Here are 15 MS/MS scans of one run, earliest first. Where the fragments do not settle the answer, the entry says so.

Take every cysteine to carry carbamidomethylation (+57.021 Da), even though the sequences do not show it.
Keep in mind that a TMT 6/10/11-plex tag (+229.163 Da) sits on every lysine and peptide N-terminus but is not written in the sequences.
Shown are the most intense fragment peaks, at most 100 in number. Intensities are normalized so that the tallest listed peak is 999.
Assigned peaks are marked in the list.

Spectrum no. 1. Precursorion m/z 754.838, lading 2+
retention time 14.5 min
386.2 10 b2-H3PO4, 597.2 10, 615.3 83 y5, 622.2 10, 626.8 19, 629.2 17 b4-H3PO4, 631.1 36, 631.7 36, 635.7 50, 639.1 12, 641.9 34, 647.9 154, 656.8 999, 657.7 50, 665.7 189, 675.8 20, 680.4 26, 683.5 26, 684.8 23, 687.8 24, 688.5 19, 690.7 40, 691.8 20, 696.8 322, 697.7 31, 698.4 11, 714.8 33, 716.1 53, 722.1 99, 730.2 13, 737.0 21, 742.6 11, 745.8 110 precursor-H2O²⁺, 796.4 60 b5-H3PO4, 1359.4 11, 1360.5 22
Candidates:
1. S[Phospho]SRSS[Phospho]PELTR (0.55)
2. SS[Phospho]RSS[Phospho]PELTR (0.25)
3. SSRS[Phospho]S[Phospho]PELTR (0.05)

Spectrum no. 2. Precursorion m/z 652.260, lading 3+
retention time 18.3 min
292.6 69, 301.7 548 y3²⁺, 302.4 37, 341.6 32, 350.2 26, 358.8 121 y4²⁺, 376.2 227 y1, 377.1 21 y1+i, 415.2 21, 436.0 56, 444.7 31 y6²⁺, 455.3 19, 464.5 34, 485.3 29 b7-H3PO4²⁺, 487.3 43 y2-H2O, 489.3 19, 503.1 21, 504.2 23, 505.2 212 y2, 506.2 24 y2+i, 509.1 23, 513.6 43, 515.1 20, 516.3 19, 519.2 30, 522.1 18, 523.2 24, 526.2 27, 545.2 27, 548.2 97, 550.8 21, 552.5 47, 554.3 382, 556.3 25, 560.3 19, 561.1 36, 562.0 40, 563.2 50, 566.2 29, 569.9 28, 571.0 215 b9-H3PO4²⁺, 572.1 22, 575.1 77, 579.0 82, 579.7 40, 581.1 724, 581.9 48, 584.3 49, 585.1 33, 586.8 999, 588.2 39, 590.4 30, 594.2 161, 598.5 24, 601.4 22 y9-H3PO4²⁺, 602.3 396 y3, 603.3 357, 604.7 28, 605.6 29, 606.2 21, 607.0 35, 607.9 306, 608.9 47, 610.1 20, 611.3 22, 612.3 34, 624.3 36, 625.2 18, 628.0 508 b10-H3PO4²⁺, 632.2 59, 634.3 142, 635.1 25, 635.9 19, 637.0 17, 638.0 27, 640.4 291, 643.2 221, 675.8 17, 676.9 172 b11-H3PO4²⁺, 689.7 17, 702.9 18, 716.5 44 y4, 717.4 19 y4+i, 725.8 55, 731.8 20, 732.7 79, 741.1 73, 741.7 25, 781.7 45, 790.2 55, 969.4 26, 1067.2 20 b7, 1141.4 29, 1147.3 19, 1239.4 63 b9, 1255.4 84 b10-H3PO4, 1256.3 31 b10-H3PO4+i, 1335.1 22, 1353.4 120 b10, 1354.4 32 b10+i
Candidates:
1. GSDS[Phospho]DS[Phospho]EGDNPEK (0.55)
2. GS[Phospho]DS[Phospho]DSEGDNPEK (0.35)
3. GS[Phospho]DSDS[Phospho]EGDNPEK (0.10)

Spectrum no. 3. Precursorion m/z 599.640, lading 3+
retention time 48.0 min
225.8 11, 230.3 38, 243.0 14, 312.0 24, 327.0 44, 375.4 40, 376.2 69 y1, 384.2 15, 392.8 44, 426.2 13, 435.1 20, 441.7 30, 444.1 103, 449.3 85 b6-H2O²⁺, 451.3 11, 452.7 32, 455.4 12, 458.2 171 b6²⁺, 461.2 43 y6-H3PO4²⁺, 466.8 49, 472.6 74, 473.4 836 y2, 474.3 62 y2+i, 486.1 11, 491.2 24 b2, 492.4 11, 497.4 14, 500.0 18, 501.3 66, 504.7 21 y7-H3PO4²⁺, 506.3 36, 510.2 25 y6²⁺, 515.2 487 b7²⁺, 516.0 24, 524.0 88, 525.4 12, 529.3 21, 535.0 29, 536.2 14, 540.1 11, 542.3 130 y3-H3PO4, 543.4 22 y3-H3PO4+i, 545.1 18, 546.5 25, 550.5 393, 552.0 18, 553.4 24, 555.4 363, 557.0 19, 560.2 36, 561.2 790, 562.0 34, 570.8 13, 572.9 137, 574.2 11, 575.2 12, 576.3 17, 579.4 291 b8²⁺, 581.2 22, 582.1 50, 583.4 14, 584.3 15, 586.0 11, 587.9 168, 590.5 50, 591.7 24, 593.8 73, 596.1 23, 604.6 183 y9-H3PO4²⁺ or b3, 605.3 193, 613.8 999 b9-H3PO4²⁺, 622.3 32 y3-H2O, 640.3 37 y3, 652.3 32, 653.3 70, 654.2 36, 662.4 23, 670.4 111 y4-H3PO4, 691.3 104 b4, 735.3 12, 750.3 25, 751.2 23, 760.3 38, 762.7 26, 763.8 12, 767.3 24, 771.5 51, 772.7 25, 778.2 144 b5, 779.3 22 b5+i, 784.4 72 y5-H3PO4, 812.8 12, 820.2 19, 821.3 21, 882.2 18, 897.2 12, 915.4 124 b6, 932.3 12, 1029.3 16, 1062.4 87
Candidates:
1. FNISSHNQS[Phospho]PK (0.99)

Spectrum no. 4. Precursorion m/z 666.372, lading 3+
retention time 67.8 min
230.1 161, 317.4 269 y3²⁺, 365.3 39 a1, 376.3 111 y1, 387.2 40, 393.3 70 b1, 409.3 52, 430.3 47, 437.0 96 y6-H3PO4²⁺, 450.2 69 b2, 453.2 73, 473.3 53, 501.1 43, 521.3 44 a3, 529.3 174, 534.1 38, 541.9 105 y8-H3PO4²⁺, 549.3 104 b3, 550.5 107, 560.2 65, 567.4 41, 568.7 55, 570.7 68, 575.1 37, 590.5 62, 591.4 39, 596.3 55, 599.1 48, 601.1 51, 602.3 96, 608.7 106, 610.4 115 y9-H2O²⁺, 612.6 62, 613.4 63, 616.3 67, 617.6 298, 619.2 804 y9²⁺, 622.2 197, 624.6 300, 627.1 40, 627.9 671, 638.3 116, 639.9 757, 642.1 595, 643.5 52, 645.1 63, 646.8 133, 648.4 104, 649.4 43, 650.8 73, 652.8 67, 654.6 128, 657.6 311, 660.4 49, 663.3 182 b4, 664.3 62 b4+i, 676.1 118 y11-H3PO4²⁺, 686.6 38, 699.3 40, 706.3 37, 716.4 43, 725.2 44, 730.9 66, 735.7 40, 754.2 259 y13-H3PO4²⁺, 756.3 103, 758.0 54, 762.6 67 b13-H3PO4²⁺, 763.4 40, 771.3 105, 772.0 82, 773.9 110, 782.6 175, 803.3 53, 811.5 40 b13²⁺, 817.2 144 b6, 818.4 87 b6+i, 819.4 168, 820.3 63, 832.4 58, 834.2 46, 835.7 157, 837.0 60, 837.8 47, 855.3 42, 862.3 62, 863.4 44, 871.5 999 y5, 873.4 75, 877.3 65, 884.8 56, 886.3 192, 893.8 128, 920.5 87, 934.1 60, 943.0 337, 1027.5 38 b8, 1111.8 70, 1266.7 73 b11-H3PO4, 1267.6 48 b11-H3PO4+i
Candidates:
1. YGVNPGPIVGT[Phospho]TRK (0.70)
2. YGVNPGPIVGTT[Phospho]RK (0.30)

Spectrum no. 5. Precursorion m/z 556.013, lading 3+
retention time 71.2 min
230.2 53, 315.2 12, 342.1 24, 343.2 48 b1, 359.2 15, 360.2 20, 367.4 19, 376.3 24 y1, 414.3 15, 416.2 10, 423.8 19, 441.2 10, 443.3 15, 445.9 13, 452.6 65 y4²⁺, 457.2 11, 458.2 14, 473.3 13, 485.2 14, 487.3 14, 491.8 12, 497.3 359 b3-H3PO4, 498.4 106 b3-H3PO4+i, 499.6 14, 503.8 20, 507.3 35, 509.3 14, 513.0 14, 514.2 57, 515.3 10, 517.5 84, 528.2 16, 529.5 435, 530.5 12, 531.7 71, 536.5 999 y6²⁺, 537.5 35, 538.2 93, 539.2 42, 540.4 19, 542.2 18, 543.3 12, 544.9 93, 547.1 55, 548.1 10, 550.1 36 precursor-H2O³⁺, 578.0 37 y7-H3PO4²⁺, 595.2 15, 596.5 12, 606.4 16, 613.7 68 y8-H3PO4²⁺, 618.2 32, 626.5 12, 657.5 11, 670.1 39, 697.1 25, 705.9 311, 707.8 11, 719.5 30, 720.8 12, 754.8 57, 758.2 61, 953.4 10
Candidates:
1. LAT[Phospho]PAGLKK (0.99)

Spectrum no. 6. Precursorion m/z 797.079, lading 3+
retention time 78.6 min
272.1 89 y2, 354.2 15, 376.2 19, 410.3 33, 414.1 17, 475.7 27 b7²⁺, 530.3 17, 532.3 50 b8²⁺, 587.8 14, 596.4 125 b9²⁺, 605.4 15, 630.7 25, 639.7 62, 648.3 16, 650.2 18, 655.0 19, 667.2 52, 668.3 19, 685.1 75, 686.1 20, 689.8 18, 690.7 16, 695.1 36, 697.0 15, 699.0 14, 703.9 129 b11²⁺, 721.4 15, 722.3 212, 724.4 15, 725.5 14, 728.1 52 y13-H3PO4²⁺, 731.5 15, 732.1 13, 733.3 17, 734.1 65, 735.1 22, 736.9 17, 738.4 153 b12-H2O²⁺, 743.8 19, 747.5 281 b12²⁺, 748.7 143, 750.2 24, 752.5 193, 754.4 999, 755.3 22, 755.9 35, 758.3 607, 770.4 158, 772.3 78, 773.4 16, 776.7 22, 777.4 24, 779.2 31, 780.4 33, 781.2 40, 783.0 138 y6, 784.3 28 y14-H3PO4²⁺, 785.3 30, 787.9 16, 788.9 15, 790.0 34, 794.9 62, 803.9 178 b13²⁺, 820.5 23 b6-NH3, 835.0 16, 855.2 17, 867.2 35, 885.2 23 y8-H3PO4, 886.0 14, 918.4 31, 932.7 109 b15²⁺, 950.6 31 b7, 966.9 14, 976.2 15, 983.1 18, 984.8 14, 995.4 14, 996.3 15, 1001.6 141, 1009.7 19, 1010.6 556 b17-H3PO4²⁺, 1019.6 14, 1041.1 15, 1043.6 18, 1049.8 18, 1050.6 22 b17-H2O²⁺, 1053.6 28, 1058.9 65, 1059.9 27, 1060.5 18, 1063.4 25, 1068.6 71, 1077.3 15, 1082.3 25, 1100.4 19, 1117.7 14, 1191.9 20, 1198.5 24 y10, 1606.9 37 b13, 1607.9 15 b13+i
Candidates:
1. GSRPPLILQSQSLPCSS[Phospho]PR (0.95)

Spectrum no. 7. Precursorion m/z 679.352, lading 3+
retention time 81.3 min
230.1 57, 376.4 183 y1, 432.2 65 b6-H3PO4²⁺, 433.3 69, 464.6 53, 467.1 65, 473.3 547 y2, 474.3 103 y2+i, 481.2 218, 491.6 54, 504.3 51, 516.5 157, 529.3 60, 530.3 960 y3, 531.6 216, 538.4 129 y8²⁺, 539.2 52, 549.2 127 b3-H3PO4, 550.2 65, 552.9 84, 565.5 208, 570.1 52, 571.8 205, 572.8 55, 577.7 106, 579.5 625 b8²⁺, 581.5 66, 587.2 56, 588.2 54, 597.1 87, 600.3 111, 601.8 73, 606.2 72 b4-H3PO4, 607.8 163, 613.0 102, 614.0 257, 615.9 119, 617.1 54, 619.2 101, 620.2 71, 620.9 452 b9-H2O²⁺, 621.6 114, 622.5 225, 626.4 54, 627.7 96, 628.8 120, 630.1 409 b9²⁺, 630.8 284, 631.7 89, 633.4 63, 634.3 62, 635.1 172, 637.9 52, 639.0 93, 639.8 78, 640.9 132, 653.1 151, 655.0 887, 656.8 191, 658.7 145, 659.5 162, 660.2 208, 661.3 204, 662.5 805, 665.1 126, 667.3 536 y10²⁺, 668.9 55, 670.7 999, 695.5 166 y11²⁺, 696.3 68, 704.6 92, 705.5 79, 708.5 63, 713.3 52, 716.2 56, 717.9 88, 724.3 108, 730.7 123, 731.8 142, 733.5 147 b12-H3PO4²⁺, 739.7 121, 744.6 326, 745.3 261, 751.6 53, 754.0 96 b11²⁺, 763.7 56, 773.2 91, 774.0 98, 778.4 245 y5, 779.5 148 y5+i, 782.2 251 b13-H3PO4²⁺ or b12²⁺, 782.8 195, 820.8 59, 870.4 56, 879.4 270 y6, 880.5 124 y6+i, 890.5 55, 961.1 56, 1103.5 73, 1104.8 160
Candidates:
1. S[Phospho]LHGPCPVTTFGPK (0.99)

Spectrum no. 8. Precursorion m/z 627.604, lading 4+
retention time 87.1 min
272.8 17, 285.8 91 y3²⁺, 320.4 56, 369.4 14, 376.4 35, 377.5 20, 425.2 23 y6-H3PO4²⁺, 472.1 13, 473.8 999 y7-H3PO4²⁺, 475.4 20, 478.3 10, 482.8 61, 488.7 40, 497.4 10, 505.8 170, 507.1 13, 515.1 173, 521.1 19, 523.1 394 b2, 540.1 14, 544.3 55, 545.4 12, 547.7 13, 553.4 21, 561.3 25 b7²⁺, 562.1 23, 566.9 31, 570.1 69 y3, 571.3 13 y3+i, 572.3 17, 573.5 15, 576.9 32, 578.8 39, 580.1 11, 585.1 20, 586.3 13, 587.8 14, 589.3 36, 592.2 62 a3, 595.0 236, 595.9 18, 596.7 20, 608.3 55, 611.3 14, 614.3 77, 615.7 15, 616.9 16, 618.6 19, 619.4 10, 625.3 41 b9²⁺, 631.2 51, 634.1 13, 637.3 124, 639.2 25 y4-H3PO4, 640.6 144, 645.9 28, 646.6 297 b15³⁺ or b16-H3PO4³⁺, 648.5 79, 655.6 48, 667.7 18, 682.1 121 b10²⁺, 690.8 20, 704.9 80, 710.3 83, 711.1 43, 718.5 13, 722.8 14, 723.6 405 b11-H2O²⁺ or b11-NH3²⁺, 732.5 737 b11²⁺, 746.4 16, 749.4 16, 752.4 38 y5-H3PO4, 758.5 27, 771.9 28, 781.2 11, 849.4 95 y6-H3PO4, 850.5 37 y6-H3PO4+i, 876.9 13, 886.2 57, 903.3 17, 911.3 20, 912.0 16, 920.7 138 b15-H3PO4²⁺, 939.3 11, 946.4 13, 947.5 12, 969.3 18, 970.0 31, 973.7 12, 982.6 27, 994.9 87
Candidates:
1. RHPPLYQAGLTPPLS[Phospho]PPK (0.99)

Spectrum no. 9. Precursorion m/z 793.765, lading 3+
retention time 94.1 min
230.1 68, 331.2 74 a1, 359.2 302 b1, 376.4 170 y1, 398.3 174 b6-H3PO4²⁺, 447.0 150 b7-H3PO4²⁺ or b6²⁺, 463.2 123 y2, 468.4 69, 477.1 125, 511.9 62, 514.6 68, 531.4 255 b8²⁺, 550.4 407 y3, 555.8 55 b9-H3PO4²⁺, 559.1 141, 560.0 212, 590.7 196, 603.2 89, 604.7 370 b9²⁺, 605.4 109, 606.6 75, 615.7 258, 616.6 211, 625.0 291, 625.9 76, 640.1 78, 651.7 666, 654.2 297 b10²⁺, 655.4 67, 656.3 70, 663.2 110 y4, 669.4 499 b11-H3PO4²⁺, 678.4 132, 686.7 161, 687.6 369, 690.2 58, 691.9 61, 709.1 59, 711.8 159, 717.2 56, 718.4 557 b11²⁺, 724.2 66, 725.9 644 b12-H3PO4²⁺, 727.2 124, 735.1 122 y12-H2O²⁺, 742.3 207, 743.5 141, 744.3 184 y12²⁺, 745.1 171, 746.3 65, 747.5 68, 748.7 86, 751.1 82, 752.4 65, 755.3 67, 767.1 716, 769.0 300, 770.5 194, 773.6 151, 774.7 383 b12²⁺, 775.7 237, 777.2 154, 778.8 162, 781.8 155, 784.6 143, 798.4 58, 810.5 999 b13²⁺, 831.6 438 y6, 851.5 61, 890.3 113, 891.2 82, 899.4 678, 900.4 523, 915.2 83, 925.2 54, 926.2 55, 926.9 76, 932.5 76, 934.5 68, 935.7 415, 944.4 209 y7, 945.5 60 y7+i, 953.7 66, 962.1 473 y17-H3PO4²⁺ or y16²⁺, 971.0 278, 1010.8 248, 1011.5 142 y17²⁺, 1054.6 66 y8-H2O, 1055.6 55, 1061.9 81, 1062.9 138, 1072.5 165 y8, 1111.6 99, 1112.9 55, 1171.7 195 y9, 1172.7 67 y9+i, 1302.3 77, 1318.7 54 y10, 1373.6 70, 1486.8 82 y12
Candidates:
1. EPGGRS[Phospho]PAFVQLAPLSSK (0.99)

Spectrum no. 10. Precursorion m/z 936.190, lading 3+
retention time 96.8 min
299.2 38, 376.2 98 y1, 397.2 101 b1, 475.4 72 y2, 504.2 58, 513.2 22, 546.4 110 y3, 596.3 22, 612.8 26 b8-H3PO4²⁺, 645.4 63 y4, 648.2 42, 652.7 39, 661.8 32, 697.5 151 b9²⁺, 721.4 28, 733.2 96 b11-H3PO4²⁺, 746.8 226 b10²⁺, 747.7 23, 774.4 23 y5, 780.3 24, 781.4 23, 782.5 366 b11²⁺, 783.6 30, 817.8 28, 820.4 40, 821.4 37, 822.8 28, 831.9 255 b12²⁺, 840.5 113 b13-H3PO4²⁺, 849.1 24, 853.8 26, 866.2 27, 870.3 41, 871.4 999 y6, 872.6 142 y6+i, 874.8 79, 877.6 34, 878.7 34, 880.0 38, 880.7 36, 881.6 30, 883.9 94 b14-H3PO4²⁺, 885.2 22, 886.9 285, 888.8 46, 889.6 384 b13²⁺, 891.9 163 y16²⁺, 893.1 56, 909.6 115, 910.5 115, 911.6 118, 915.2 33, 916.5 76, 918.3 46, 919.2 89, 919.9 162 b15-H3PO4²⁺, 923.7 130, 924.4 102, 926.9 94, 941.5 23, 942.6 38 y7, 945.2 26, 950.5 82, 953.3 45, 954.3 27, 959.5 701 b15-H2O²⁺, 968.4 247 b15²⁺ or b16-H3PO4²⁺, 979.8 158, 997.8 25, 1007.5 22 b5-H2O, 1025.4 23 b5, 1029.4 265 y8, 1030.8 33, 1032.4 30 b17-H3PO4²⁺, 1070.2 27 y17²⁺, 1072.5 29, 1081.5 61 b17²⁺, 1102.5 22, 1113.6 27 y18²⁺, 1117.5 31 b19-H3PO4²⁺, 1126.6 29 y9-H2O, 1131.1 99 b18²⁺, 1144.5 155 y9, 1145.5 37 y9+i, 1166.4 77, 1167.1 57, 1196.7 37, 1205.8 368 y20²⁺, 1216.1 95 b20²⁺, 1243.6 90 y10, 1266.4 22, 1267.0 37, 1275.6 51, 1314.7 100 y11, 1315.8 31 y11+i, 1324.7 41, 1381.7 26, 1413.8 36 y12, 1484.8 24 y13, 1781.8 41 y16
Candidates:
1. S[Phospho]PSSKPSLAVAVDSAPEVAVK (0.98)

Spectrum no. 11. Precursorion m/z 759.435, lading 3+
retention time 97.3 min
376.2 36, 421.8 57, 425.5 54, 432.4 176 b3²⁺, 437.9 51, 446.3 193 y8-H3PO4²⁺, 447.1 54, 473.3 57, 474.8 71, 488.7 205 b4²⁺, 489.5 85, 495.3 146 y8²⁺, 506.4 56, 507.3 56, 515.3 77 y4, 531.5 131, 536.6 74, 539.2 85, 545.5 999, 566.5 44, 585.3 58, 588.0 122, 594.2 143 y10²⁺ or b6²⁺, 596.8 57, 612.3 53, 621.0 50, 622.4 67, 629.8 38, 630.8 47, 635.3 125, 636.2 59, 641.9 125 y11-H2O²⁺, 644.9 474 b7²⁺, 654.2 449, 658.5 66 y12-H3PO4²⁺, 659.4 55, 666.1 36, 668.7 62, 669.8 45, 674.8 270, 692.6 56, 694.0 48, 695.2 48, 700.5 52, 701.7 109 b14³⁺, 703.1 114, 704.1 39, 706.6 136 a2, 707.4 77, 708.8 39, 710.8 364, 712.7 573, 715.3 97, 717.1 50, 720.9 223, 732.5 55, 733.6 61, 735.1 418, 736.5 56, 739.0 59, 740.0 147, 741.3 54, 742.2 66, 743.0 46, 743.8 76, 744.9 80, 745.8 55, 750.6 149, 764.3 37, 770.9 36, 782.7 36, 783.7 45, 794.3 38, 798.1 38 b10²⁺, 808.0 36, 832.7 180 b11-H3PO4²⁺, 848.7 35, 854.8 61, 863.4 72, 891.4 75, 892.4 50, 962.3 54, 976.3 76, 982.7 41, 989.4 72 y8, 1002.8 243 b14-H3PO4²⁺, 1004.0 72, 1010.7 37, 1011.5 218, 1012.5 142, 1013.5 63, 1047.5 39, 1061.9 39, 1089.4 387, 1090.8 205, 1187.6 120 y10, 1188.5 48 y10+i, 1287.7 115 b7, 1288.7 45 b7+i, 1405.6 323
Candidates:
1. KFELLPTPPLS[Phospho]PSRR (0.90)
2. KFELLPTPPLSPS[Phospho]RR (0.05)

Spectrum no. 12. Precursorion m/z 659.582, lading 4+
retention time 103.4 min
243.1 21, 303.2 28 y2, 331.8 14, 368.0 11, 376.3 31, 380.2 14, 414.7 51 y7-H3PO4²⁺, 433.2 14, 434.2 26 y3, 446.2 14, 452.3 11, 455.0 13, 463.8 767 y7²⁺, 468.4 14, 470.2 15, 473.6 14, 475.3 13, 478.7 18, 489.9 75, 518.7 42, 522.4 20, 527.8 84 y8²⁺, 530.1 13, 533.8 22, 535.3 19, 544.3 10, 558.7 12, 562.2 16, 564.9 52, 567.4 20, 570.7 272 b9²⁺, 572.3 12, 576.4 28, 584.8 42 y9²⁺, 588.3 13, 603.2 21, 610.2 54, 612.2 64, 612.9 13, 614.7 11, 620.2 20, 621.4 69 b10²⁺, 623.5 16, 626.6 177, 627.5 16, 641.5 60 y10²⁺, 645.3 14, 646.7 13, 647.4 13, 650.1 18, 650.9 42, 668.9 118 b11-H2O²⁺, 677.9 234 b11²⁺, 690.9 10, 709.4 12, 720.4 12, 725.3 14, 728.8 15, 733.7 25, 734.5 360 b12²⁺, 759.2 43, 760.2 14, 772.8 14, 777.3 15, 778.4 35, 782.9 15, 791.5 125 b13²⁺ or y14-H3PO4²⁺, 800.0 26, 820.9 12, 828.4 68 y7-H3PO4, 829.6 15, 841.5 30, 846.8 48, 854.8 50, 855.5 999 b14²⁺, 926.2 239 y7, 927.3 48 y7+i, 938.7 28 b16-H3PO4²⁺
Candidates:
1. QGAIYHGLATLLNQPS[Phospho]PMMQR (0.99)

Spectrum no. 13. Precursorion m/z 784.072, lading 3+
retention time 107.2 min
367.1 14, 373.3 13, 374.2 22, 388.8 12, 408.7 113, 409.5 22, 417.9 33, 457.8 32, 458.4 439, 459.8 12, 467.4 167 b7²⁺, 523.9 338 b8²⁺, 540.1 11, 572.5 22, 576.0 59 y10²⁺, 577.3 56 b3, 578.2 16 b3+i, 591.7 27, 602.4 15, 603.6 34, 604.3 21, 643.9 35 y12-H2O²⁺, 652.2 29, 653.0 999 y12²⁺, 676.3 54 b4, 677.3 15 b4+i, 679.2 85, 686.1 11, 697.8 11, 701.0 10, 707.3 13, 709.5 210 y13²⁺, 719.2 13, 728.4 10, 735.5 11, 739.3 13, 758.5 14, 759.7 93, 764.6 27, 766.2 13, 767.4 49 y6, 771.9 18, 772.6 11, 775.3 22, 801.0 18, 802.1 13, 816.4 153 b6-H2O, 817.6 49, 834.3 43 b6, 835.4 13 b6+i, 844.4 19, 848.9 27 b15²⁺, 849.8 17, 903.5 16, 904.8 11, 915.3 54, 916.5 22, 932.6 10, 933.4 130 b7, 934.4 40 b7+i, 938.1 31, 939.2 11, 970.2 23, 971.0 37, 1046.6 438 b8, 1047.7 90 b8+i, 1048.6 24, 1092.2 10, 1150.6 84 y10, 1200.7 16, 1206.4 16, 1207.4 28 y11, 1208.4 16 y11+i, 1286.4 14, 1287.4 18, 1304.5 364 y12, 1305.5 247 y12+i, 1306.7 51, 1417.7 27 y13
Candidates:
1. SFLVASVLPGPDGNINS[Phospho]PTR (0.95)

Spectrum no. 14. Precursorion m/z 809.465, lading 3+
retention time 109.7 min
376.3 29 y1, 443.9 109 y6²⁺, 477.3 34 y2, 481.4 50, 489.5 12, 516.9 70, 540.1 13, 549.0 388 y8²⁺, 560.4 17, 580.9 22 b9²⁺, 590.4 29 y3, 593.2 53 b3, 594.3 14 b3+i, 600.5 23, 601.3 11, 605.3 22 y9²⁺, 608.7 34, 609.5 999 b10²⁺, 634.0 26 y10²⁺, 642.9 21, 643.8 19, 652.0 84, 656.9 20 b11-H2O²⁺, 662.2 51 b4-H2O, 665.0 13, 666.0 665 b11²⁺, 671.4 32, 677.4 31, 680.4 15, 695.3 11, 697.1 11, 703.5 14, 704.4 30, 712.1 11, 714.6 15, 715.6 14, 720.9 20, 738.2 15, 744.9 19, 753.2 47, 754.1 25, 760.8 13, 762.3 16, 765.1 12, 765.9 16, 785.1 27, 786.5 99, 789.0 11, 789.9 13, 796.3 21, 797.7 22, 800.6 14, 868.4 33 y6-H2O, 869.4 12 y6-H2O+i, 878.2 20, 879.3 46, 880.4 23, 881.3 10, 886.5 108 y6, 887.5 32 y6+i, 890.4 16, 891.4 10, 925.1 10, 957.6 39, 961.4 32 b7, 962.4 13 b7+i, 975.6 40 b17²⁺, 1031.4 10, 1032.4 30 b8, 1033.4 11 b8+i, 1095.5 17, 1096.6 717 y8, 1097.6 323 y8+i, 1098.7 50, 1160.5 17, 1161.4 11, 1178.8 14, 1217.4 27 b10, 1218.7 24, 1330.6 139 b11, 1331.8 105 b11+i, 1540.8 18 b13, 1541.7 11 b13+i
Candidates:
1. S[Phospho]PVSPLAAQGIPLPAQLTK (0.80)
2. SPVS[Phospho]PLAAQGIPLPAQLTK (0.20)

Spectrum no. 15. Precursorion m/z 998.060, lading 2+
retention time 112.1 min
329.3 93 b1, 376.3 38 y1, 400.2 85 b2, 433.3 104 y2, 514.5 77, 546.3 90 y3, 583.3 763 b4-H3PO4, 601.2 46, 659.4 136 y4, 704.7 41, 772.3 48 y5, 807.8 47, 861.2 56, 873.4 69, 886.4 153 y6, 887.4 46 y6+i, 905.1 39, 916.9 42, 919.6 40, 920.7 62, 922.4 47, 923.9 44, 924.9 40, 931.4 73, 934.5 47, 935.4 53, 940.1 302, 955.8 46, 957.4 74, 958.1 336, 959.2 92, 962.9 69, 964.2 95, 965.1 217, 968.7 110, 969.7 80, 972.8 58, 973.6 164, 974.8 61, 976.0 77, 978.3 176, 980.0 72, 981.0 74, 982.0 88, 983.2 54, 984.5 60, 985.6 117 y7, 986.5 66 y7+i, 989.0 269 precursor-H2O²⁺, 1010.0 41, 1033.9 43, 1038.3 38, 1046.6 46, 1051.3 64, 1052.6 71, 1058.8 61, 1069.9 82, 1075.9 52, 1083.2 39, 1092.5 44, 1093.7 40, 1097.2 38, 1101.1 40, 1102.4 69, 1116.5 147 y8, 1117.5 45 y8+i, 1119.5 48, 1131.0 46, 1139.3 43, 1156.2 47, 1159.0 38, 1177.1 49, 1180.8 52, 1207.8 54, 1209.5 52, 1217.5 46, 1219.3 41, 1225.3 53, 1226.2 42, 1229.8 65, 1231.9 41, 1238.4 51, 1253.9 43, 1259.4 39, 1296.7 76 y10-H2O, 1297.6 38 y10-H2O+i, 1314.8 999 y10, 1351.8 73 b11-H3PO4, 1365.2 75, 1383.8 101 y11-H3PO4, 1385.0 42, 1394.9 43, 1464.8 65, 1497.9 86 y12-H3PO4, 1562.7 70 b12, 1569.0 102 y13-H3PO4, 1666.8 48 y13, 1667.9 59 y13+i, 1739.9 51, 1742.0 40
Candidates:
1. VANS[Phospho]PTMVNLLLGK (0.95)

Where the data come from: The sample under study is from Homo sapiens. Nuclear/cytosolic fractionation; LysC/trypsin digestion, TMT labelling and pooling, Fe-NTA phosphopeptide enrichment, high-pH reversed-phase fractionation (6 fractions); nanoLC on Accucore150 C18, Orbitrap Fusion Lumos, SPS-MS3 TMT. The sample: strain: HEK293T; material: cells; extract: phosphopeptide enrichment (Fe-NTA); fraction: 1. Digestion enzyme: trypsin. Instrument: Orbitrap Fusion Lumos (fragmentation by CID). Fragments were measured at unit resolution, so match them within 0.5 m/z.